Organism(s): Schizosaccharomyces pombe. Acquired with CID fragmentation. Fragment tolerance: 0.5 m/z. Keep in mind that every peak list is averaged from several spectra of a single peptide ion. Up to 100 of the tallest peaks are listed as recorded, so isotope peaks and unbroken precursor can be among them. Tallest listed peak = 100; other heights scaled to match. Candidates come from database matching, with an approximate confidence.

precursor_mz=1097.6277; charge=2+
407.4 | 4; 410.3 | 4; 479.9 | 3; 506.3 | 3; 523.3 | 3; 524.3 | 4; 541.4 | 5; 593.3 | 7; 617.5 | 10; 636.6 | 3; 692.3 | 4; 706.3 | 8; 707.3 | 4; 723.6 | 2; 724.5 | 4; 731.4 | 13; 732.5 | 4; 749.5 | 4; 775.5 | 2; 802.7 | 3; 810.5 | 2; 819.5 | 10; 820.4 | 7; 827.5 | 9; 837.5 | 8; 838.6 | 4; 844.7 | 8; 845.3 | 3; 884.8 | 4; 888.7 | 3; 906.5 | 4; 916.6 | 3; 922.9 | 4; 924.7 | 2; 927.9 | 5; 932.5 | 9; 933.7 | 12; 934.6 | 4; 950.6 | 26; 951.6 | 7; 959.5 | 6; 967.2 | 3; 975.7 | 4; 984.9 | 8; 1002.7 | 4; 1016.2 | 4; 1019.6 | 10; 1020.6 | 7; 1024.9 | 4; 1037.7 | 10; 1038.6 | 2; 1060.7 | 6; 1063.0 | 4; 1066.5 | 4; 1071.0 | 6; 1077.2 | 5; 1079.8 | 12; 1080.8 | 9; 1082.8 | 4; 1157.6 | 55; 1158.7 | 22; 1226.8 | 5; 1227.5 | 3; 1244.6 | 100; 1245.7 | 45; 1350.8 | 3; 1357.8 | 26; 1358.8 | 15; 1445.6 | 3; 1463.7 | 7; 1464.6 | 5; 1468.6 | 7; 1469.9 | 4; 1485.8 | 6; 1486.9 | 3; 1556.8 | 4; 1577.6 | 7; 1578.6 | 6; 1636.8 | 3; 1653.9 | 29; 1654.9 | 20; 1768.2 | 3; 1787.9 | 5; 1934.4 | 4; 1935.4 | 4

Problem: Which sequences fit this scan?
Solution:
- ILLSNPAQLSPTDINPLFLK (confident, 99%)

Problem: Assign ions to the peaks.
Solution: y3+ = 407.4, b5-H2O+ = 523.3, b5-NH3+ = 524.3, b5+ = 541.4, y5+ = 617.5, b7-NH3+ = 692.3, y6+ = 731.4, y6+ isotope = 732.5, b8-H2O+ = 819.5, y7-NH3+ or y15++ = 827.5, b8+ = 837.5, b8+ isotope = 838.6, y7+ = 844.7, b9-H2O+ = 932.5, b9-NH3+ = 933.7, b9-NH3+ isotope = 934.6, b9+ = 950.6, b9+ isotope = 951.6, y8+ = 959.5, y18++ = 984.9, b10-H2O+ = 1019.6, b10+ = 1037.7, b10+ isotope = 1038.6, y9+ = 1060.7, y10+ = 1157.6, y10+ isotope = 1158.7, y11-H2O+ = 1226.8, y11+ = 1244.6, y11+ isotope = 1245.7, b13+ = 1350.8, y12+ = 1357.8, y12+ isotope = 1358.8, b14+ = 1463.7, b14+ isotope = 1464.6, y13+ = 1485.8, y13+ isotope = 1486.9, y14+ = 1556.8, y15-NH3+ = 1636.8, y15+ = 1653.9, y15+ isotope = 1654.9, b17+ = 1787.9

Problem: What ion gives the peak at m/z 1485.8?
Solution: Assignment for m/z 1485.8: y13+, i.e. the last 13 residues (QLSPTDINPLFLK), charge 1+.

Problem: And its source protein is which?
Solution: Probable NADPH:adrenodoxin oxidoreductase, mitochondrial (arh1, O59710), residues 174 to 193.

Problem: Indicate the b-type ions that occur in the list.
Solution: b5, b8, b9, b10, b13, b14 and b17.

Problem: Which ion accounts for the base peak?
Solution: Ion: y11+. m/z: 1244.6. Corresponds to the last 11 residues (SPTDINPLFLK), charge 1+.